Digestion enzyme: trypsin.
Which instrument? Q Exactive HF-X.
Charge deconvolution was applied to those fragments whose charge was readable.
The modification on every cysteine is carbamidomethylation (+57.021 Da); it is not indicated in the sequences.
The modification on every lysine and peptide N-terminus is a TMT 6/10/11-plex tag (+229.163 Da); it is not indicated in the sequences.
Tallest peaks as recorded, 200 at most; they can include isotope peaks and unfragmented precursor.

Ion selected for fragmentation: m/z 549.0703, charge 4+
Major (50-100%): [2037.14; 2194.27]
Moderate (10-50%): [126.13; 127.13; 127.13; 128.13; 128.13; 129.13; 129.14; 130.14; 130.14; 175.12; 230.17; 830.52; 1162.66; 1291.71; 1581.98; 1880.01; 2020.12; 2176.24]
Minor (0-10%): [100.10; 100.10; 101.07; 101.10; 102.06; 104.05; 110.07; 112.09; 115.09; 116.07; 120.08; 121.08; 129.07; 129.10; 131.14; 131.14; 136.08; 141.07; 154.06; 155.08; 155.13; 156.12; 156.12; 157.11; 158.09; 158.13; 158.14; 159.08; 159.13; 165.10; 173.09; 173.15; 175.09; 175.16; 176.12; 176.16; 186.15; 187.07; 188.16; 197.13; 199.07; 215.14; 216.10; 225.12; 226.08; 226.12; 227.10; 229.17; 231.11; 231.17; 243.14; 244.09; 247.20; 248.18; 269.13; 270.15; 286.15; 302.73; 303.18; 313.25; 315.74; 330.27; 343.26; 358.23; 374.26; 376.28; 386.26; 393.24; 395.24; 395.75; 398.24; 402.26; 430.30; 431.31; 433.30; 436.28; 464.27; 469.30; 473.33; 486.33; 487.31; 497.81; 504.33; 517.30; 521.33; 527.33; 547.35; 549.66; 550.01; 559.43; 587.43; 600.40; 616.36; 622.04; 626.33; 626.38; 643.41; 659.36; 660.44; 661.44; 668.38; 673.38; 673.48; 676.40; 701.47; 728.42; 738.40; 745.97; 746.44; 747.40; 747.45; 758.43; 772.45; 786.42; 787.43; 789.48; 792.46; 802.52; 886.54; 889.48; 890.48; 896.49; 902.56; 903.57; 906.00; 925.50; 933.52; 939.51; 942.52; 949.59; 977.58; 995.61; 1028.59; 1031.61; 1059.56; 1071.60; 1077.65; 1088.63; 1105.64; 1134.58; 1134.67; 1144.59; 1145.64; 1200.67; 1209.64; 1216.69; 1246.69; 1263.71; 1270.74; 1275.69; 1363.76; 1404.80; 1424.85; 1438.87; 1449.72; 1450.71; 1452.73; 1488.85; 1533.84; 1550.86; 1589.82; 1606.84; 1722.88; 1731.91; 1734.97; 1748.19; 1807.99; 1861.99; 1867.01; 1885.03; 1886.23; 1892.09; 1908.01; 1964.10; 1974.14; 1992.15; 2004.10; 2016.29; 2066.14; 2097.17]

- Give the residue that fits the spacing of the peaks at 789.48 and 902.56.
  Delta = 113.08; match: leucine or isoleucine (L/I) (residue mass 113.08).

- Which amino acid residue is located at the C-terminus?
  The residue is arginine (R).

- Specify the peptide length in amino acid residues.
  A total of 12 residues.

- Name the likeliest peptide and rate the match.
  #1 KNEFQGELEKQR [0.99]

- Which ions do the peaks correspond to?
  y1 (175.12), y2 (303.18), y3 (660.44), y4 (789.48), y4++ (395.24), y5 (902.56), y6 (1031.61), y7 (1088.63), y8 (1216.69), y9 (1363.76), y11 (1606.84), b1 (587.43), b2 (701.47), b3 (830.52), b4 (977.58), b5 (1105.64), b6 (1162.66), b7 (1291.71), b8 (1404.80), b9 (1533.84), y1-H2O (157.11), y1-NH3 (158.09), y2-NH3 (286.15), y3-NH3 (643.41), y4-NH3 (772.45), y7-NH3 (1071.60), y9-H2O++ (673.38), y11-NH3 (1589.82), b6-NH3 (1145.64), a1 (559.43), a2 (673.48), a3 (802.52), a4 (949.59), a5 (1077.65), a6 (1134.67), a7 (1263.71), Q immonium (101.07), E immonium (102.06), R-NH3 immonium (112.09), F immonium (120.08), tag ion (230.17), reporter (126.13), reporter (127.13), reporter (127.13), reporter (128.13), reporter (128.13), reporter (129.13), reporter (129.14), reporter (130.14), reporter (130.14), reporter (131.14), reporter (131.14), F immonium M+1 (121.08), y1 M+1 (176.12), tag ion M+1 (231.17), y3 M+1 (661.44), y5 M+1 (903.57)

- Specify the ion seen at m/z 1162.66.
  mz=1162.66; ion=b6; description=the first 6 residues (KNEFQG), charge 1+

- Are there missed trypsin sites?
  2, after K1 and K10.

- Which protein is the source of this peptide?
  Golgi membrane protein 1 (GOLM1, Q8NBJ4), residues 67 to 78.